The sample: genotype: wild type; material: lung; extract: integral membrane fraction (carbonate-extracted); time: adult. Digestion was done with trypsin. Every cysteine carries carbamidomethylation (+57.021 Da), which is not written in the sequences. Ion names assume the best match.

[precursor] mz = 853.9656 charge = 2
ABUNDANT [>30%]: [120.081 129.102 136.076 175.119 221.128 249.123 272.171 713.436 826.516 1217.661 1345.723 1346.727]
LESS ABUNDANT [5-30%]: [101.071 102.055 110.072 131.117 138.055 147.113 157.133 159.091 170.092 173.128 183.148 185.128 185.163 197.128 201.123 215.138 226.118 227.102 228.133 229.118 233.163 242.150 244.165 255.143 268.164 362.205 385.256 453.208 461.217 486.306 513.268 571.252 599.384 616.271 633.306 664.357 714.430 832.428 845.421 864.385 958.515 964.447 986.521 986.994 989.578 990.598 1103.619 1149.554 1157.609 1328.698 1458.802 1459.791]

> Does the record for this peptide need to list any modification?
No, none.

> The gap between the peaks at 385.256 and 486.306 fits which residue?
It works out to 101.050, which fits threonine (T) (residue mass 101.048).

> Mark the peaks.
y1 +R: 175.119
y2 +P: 272.171
y3 +L: 385.256
y4 +T: 486.306
y5 +L: 599.384
y6 +N: 713.436
y7 +L: 826.516
y8 +Y: 989.578
y9 +N: 1103.619
y10 +N: 1217.661
y11 +Q: 1345.723
y12 +I: 1458.802
b2 +TF: 249.123
b3 +I: 362.205
y2-17: 255.143
y11-17: 1328.698
y11-18(2+): 664.357
b7-17: 864.385
a2: 221.128
int. LT-18: 197.128
int. LT: 215.138
int. LN: 228.133
int. IQ: 242.150
immonium Q: 101.071
immonium F: 120.081
immonium Y: 136.076
y11 isotope: 1346.727

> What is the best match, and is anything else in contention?
TFIQNNYLNLTLPR, secure, 99%